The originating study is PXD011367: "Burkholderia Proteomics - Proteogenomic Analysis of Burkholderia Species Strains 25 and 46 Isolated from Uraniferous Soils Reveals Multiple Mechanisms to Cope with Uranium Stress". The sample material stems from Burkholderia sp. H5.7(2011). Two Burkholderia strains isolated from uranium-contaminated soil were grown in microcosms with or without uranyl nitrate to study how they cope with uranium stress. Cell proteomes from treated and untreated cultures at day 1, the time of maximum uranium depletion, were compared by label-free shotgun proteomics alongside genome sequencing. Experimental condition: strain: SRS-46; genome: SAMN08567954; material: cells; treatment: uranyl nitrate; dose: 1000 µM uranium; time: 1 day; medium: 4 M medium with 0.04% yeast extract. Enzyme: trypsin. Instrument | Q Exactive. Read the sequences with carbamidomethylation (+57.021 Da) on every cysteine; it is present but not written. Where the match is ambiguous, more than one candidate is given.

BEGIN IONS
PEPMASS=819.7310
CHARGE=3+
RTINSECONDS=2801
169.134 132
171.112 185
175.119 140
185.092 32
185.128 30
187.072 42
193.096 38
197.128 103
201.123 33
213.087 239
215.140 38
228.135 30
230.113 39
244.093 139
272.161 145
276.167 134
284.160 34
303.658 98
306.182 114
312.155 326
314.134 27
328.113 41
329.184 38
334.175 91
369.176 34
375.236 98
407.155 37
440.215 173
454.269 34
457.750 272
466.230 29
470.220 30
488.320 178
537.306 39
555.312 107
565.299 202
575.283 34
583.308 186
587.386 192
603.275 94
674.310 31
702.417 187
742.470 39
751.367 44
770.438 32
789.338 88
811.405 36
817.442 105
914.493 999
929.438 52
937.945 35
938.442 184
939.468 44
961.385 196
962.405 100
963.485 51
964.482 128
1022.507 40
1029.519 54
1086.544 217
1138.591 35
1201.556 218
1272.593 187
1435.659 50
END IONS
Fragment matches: y1 175.119, y2 276.167, y3 375.236, y4 488.320, y5 587.386, y6 702.417, y7 817.442, y8 914.493, y8²⁺ 457.750, y9 1029.519, y10 1086.544, y11 1201.556, y12 1272.593, y13 1435.659, y17²⁺ 937.945, b2 171.112, b3 272.161, b6 583.308, b10 1022.507, y17-NH3²⁺ 929.438, b5-H2O 466.230, b6-H2O 565.299, a6 555.312, int. VP-CO 169.134, int. PD-CO 185.092, int. AD 187.072, int. VP 197.128, int. VT 201.123, int. PD 213.087, int. IT 215.140, int. DQ 244.093, int. PDV 312.155, int. TPD 314.134, int. DPD 328.113, int. DQY 407.155, int. PVDQ 440.215, int. PVDQY 603.275, int. PVDQYA 674.310
ID: GITPDVPVDQYADGDPDDVLVTR, 0.99
PTMs: none; Monoisotopic mass: 2456.1707 Da; Explained intensity: 77%; Bonds covered: 16 of 22; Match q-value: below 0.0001; Precursor neutral mass: 2456.171 Da; Residues whose order the peaks leave open: G1-I2, P4-V6, P7-Q10